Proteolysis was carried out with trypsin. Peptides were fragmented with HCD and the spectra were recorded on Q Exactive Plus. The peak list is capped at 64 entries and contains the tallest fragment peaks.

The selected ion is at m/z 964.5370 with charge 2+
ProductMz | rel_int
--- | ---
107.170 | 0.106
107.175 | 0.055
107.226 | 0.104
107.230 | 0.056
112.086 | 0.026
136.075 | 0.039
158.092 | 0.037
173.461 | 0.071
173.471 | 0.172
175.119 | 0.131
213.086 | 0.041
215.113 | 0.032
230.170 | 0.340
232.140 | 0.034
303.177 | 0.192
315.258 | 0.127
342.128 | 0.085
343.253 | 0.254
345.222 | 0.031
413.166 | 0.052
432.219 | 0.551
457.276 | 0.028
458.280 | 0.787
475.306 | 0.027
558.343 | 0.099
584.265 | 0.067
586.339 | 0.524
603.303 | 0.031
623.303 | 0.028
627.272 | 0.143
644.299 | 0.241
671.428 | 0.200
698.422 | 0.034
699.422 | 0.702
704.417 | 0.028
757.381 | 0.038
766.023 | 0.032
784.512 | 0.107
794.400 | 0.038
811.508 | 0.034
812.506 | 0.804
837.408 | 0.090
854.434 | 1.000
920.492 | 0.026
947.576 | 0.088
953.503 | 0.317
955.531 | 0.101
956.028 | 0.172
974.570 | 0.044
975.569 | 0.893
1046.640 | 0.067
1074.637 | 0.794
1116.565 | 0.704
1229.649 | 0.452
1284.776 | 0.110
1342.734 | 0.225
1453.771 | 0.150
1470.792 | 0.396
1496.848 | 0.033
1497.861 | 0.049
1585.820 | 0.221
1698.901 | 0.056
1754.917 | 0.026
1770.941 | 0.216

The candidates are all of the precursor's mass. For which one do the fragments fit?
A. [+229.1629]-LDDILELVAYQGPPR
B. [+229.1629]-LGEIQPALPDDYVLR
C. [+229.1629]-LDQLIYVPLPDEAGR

(C)
Matched ions (b and y): 5 for A, 3 for B and 22 for C.

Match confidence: high, 99%
Peak annotations: {"175.119": "y1", "232.140": "y2", "303.177": "y3", "432.219": "y4", "644.299": "y6", "757.381": "y7", "854.434": "y8", "953.503": "y9", "1116.565": "y10", "1229.649": "y11", "1342.734": "y12", "1470.792": "y13", "1585.820": "y14", "343.253": "b1", "458.280": "b2", "586.339": "b3", "699.422": "b4", "812.506": "b5", "975.569": "b6", "1074.637": "b7", "1284.776": "b9", "1496.848": "b11", "158.092": "y1-NH3", "215.113": "y2-NH3", "627.272": "y6-NH3", "837.408": "y8-NH3", "1453.771": "y13-NH3", "315.258": "a1", "558.343": "a3", "671.428": "a4", "784.512": "a5", "947.576": "a6", "1046.640": "a7", "955.531": "p-H2O 2+", "956.028": "p-NH3 2+", "213.086": "PD internal", "342.128": "PDE internal", "413.166": "PDEA internal", "623.303": "PLPDEA internal", "112.086": "R-NH3 immonium", "136.075": "Y immonium", "230.170": "cleaved tag", "1497.861": "b11 iso1"}